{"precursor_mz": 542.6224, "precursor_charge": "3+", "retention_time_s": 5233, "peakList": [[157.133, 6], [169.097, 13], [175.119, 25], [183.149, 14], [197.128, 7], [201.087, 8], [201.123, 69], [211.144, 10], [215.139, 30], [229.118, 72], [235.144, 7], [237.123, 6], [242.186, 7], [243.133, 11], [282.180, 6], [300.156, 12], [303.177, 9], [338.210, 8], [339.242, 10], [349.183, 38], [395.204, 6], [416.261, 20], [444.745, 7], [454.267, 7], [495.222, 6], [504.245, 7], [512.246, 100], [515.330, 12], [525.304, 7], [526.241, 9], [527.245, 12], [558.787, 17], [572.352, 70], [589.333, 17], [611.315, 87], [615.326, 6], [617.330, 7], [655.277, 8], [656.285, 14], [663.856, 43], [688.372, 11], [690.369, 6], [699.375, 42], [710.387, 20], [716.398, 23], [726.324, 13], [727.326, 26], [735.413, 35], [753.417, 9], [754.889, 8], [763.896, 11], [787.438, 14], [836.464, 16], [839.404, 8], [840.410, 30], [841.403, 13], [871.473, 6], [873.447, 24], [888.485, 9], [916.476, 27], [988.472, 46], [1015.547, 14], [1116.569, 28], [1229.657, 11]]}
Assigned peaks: 175.119 y1; 349.183 y3; 512.246 y4; 611.315 y5; 710.387 y6; 873.447 y7; 988.472 y8; 1116.569 y9; 558.787 y9²⁺; 1229.657 y10; 615.326 y10²⁺; 663.856 y11²⁺; 699.375 y12²⁺; 763.896 y13²⁺; 229.118 b2; 300.156 b3; 753.417 b7; 916.476 b8; 1015.547 b9; 495.222 y4-NH3; 690.369 y12-H2O²⁺; 754.889 y13-H2O²⁺; 201.123 a2; 169.097 internal AP; 183.149 internal PL-CO; 201.087 internal EA; 211.144 internal PL; 282.180 internal APL; 339.242 internal PLK; 454.267 internal PLKD; 617.330 internal PLKDY; 716.398 internal PLKDYV
Assignment: VEAPLKDYVVYSSR
Confidence: 0.99
Could also be: none close
Intensity explained: 64%
From protein: FAD dependent oxidoreductase domain-containing protein (aq_707, O66924)
Location: 223-236
Measured neutral mass: 1624.845 Da
Looks chimeric with: IKEAFPTTYGVIQR/3 at m/z 541.64, with 242.186 b2; 303.177 y2; 416.261 y3; 515.330 y4; 572.352 y5; 589.333 b5; 735.413 y6; 787.438 b7; 836.464 y7; 888.485 b8

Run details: Sample organism: Aquifex aeolicus. Sample details: strain: VF5; material: cells; medium: SME mineral medium with H2/CO2 and thiosulfate; time: late exponential phase; extract: soluble fraction. Protein digestion was performed with trypsin. These are HCD spectra acquired on Q Exactive.